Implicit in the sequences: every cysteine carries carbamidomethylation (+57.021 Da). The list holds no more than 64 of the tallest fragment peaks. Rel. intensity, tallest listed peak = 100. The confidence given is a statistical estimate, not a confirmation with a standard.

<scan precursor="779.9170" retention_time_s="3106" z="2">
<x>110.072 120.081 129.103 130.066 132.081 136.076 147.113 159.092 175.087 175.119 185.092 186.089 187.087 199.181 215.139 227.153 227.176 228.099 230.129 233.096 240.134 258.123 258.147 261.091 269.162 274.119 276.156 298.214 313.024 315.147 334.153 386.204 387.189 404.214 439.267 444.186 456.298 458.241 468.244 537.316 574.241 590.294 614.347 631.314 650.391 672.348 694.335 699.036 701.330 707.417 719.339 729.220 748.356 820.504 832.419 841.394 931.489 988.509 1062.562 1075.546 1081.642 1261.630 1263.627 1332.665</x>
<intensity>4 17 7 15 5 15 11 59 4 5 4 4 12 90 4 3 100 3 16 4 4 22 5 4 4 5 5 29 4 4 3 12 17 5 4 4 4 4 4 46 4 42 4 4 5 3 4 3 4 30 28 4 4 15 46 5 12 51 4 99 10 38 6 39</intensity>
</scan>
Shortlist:
1. LLAWSGVLEWQEK 99%
Formula: C74H111N17O20; Monoisotopic mass: 1557.8191 Da; Error: +0.2 ppm; Cleavages seen: 11 of 12; Measured neutral mass: 1557.819 Da
Peak assignments: 227.176 -> b(2), 1075.546 -> y(9), 199.181 -> a(2), 159.092 -> Imm-W, 988.509 -> y(8), 832.419 -> y(6), 590.294 -> y(4), 1332.665 -> y(11), 1261.630 -> y(10), 298.214 -> b(3), 719.339 -> y(5), 258.123 -> int. AW, 387.189 -> y(3)-NH3, 230.129 -> int. AW-CO, 386.204 -> y(3)-H2O, 931.489 -> y(7), 147.113 -> y(1), 129.103 -> y(1)-H2O, 276.156 -> y(2), 404.214 -> y(3), 274.119 -> int. WS, 258.147 -> y(2)-H2O, 631.314 -> y(10)²⁺, 701.330 -> y(5)-H2O, 458.241 -> int. LAWS, 444.186 -> int. EWQ, 315.147 -> int. WQ

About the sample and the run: organism=Homo sapiens. enzyme=trypsin. Fragmentation type: HCD.